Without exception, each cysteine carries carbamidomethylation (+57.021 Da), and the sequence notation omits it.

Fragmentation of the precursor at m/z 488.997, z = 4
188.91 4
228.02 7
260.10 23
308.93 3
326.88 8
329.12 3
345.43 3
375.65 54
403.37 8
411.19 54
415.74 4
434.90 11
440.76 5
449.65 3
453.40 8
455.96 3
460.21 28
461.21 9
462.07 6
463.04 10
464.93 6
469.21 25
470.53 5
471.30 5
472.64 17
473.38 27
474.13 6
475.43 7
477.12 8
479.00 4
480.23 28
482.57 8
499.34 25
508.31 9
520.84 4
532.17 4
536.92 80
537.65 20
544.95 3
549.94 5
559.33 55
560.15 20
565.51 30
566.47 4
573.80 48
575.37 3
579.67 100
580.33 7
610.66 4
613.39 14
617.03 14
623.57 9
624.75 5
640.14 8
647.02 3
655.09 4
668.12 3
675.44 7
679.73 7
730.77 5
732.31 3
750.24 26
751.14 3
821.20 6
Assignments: 260.10 [y2 +LK]; 675.44 [y6]; 472.64 [y8++ +LR]; 508.31 [y9++ +A]; 623.57 [y11++ +DD]; 536.92 [y14+++ +LHL]; 579.67 [y15+++ +Q]; 613.39 [y16+++ +T]; 640.14 [b11++]; 499.34 [y9-H2O++ or y13+++]; 565.51 [b15+++ or y10++]
Peptide: DTQLHLDDALRGQDDLK
Confidence: 50%
Runners-up: DTQLHLDDAIRGQDDLK (50%)
Mass alone cannot separate the I and L versions.

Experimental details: Proteolysis was carried out with trypsin. Fragmentation used: CID. Expect fragment mass errors of up to 0.5 m/z.